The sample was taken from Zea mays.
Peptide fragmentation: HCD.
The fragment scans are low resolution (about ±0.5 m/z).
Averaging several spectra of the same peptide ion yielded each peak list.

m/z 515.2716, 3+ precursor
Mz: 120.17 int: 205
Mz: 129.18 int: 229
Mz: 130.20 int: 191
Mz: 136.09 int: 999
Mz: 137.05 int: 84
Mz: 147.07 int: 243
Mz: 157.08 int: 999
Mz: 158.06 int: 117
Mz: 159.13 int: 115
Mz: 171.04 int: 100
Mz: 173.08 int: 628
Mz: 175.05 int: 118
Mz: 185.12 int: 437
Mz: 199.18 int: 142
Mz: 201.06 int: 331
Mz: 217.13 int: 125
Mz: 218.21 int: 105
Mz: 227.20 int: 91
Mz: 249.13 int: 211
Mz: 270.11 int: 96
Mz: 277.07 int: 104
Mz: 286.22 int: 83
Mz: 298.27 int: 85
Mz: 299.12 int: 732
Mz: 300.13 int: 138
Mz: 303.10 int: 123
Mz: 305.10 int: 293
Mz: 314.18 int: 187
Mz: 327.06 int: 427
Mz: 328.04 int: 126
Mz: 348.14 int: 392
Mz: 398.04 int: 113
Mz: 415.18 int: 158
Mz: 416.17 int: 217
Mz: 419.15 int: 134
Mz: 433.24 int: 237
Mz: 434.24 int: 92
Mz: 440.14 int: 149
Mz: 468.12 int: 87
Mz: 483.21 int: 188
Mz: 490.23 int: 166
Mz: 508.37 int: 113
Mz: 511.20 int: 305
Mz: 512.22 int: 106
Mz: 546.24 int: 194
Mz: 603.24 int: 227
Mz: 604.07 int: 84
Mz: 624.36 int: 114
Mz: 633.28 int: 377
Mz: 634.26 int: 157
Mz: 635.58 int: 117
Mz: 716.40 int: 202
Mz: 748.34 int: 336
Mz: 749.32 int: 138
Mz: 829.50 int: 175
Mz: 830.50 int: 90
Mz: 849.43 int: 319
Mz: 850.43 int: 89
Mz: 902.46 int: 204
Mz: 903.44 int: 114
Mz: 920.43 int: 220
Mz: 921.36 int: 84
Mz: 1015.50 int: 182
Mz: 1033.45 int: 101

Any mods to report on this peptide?
No, none to report.

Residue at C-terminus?
The residue is lysine (K).

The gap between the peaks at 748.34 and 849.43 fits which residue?
The step is 101.09; threonine (T) has residue mass 101.05 and matches it.

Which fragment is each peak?
147.07 = y1 +K | 305.10 = y3 +SA | 433.24 = y4 +Q | 217.13 = y4 2+ | 546.24 = y5 +L | 633.28 = y6 +S | 748.34 = y7 +D | 849.43 = y8 +T | 920.43 = y9 +A | 1033.45 = y10 +I | 185.12 = b2 +AI | 348.14 = b3 +Y | 511.20 = b4 +Y | 624.36 = b5 +I | 201.06 = y2-NH3 | 415.18 = y4-H2O | 902.46 = y9-H2O | 157.08 = a2 | 483.21 = a4 | 416.17 = y4-NH3 or y8-H2O 2+ | 136.09 = immonium Y | 434.24 = y4 iso1 | 512.22 = b4 iso1 | 634.26 = y6 iso1 | 749.32 = y7 iso1 | 850.43 = y8 iso1 | 903.44 = y9-H2O iso1 | 921.36 = y9 iso1

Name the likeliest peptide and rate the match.
AIYYIATDSLQSAK [99%]

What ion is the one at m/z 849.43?
The identity of the m/z 849.43 peak is y8: the last 8 residues (TDSLQSAK), charge 1+.

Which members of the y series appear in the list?
y1, y3, y4, y5, y6, y7, y8, y9 and y10.